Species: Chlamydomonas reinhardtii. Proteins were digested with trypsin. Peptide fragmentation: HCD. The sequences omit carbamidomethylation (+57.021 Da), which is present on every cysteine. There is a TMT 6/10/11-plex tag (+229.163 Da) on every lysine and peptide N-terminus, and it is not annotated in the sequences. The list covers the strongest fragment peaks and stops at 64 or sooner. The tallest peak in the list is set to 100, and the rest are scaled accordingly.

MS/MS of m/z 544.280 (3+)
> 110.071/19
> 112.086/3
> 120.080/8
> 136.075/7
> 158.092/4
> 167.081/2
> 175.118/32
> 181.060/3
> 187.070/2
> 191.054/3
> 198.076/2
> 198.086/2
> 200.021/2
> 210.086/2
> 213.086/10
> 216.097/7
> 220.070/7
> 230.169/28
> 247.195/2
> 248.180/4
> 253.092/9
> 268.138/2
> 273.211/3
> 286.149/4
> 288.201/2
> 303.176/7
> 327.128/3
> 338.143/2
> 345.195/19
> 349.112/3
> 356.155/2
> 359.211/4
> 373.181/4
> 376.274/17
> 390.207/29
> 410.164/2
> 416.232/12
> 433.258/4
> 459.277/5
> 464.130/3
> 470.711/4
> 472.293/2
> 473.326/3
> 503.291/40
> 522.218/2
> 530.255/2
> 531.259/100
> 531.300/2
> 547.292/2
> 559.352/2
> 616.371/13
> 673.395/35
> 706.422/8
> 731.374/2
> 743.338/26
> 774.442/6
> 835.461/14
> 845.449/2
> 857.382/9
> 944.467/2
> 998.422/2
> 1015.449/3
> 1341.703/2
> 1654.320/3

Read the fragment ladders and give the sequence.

For the precursor at m/z 544.280 in charge state 3+, the neutral mass is 1629.818 Da.

y ions in order from the C-terminus, measured from water plus a proton (19.018):
y1 175.118: +156.100 = R
y2 303.176: +128.058 = Q
y3 390.207: +87.031 = S
y4 503.291: +113.084 = L/I
y5 616.371: +113.080 = L/I
y6 673.395: +57.024 = G
y7 774.442: +101.047 = T
From the last y ion up to MH+: 856.38 = a gap that this step does not resolve

With a proton (1.007) as the starting point, the b ladder from the N-terminus reads:
b1 345.195: +344.188 = D with the terminal +229.16
b2 416.232: +71.037 = A
b3 531.259: +115.027 = D
b5 743.338: +212.079 = perhaps D + P (order unknown)
b6 857.382: +114.044 = N
b8 1015.449: +158.067 = perhaps A + S, or G + T (order unknown)

These steps get as far as DAD<gap 212.079>NTGLLSQR, leaving the gaps open. Mass does not tell L from I, so L stands for either.

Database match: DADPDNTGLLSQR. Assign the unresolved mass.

212.079: PD, 212.080 by calculation
The peptide's calculated mass is 1629.816 Da.

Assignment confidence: 0.99
Explained peaks: 112.086 = imm R-NH3, 158.092 = y1-NH3, 175.118 = y1, 187.070 = AD internal, 198.086 = NT-H2O internal, 213.086 = DP internal, 216.097 = NT internal, 230.169 = tag ion, 286.149 = y2-NH3, 303.176 = y2, 327.128 = PDN internal, 345.195 = b1, 373.181 = y3-NH3, 390.207 = y3, 416.232 = b2, 503.291 = y4, 531.259 = b3, 616.371 = y5, 673.395 = y6, 743.338 = b5, 774.442 = y7, 857.382 = b6, 998.422 = b8-NH3, 1015.449 = b8